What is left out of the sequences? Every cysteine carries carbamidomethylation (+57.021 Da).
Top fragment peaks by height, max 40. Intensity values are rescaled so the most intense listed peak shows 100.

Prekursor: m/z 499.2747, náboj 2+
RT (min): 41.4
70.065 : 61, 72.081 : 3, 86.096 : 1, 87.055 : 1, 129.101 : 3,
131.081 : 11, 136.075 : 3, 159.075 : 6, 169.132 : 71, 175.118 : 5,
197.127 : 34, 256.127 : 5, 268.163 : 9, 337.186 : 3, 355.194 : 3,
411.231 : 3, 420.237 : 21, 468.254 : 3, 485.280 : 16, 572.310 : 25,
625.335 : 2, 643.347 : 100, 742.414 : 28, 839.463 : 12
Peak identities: imm. P (70.065); imm. V (72.081); imm. N (87.055); a2+ (131.081); b2+ (159.075); int. PV-CO (169.132); y1+ (175.118); int. PV (197.127); b3+ (256.127); int. APV (268.163); b4-H2O+ (337.186); b4+ (355.194); y8-H2O++ (411.231); y8++ (420.237); y4-NH3+ (468.254); y4+ (485.280); y5+ (572.310); y6-H2O+ (625.335); y6+ (643.347); y7+ (742.414); y8+ (839.463)
Peptide candidates: {"SAPVASPNVR": "confident"}
Modifications: none
Elemental formula: C42H72N14O14
Theoretical neutral mass: 996.5352 Da
Precursor mass error: -0.4 ppm
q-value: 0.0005
Measured neutral mass: 996.535 Da

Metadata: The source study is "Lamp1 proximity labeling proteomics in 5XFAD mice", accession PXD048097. Organism(s): Mus musculus. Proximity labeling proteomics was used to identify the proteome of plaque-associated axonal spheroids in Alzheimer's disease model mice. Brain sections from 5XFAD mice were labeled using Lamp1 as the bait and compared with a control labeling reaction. Recorded for this sample: treatment: proximity labeling with Lamp1 bait. Protease used: trypsin. Setup: Q Exactive, HCD.